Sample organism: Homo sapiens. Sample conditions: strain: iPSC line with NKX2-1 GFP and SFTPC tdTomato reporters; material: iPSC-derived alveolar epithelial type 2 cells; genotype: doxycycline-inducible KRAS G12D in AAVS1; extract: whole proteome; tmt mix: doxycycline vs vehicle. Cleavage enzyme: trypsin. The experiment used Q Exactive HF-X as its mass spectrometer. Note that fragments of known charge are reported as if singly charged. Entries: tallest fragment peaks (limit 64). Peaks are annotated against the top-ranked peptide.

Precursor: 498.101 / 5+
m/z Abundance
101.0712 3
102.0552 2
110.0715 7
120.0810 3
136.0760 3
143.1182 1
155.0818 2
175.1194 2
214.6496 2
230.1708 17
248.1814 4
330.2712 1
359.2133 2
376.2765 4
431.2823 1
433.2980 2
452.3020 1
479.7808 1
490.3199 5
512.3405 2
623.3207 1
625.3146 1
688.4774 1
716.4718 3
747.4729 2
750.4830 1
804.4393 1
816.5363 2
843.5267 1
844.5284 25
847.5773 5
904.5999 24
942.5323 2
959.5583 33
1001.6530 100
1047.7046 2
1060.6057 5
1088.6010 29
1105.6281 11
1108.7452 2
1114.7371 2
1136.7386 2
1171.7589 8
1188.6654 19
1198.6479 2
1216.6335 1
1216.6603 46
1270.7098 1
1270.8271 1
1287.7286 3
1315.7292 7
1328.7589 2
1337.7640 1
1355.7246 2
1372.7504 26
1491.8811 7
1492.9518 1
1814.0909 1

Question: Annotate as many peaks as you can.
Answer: 376.2765 = y1 +K[TMT6plex], 433.2980 = y2 +G, 490.3199 = y3 +G, 847.5773 = y4 +K[TMT6plex], 904.5999 = y5 +G, 1001.6530 = y6 +P, 1114.7371 = y7 +L, 1171.7589 = y8 +G, 1270.8271 = y9 +V, 359.2133 = b1 +[TMT6plex]-E, 716.4718 = b2 +K[TMT6plex], 844.5284 = b3 +Q, 959.5583 = b4 +D, 1088.6010 = b5 +E, 1216.6603 = b6 +Q, 1315.7292 = b7 +V, 1372.7504 = b8 +G, 942.5323 = b4-NH3, 1198.6479 = b6-H2O, 1355.7246 = b8-NH3, 688.4774 = a2, 816.5363 = a3, 1060.6057 = a5, 1188.6654 = a6, 1287.7286 = a7, 155.0818 = internal PG, 512.3405 = internal PGK[TMT6plex], 101.0712 = imm Q, 102.0552 = imm E, 230.1708 = tag ion

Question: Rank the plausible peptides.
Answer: [TMT6plex]-EK[TMT6plex]QDEQVGLPGK[TMT6plex]GGK[TMT6plex] (confident)

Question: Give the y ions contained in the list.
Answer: y1, y2, y3, y4, y5, y6, y7, y8 and y9.

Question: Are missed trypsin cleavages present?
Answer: Missed after K2 and K12; count 2.

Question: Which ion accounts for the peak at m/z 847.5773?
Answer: m/z 847.5773, ion y4, the last 4 residues (KGGK), charge 1+.